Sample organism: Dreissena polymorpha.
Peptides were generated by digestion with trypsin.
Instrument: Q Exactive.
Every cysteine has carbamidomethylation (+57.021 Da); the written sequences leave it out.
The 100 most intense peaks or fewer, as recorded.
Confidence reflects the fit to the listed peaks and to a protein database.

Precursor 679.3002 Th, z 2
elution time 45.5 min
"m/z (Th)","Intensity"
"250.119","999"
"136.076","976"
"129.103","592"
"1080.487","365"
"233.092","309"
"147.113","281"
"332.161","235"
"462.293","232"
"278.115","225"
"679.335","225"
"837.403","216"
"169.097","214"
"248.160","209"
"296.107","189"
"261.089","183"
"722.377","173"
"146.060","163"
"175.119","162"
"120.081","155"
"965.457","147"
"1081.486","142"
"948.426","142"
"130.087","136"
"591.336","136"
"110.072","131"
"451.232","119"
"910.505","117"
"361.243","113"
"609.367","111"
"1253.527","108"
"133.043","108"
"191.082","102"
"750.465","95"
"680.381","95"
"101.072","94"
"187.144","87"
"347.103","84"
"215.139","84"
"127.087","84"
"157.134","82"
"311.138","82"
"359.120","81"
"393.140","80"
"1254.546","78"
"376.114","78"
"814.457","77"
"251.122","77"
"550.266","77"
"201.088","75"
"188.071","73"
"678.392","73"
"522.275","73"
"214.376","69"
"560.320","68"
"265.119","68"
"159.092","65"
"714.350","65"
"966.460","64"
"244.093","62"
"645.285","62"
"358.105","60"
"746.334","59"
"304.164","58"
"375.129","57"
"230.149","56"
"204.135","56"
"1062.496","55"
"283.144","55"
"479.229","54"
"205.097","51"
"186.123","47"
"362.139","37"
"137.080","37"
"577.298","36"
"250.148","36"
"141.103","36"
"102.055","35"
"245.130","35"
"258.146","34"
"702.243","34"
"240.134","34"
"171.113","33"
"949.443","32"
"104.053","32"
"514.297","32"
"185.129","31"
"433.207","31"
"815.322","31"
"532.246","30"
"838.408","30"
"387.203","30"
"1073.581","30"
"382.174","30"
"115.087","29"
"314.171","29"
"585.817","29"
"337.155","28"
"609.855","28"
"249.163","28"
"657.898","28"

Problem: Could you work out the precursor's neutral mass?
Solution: Using (m/z − 1.00728) × 2, the mass is 1356.586 Da.

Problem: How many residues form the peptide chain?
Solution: 11 residues.

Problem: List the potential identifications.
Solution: NYDQDMETLTK (confidence 99%)

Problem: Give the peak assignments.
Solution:
* 101.072 = Q immonium
* 102.055 = E immonium
* 104.053 = M immonium
* 129.103 = y1-H2O
* 130.087 = y1-NH3
* 136.076 = Y immonium
* 137.080 = Y immonium iso1
* 147.113 = y1
* 187.144 = int. TL-CO
* 215.139 = int. TL
* 230.149 = y2-H2O
* 244.093 = int. DQ
* 248.160 = y2
* 249.163 = y2 iso1
* 250.119 = a2
* 251.122 = a2 iso1
* 261.089 = b2-NH3
* 278.115 = b2
* 359.120 = int. DQD
* 361.243 = y3
* 362.139 = int. MET
* 375.129 = b3-H2O
* 376.114 = b3-NH3
* 393.140 = b3
* 462.293 = y4
* 591.336 = y5
* 722.377 = y6
* 837.403 = y7
* 838.408 = y7 iso1
* 948.426 = y8-NH3
* 965.457 = y8
* 966.460 = y8 iso1
* 1080.487 = y9
* 1081.486 = y9 iso1

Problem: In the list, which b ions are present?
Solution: b2 and b3.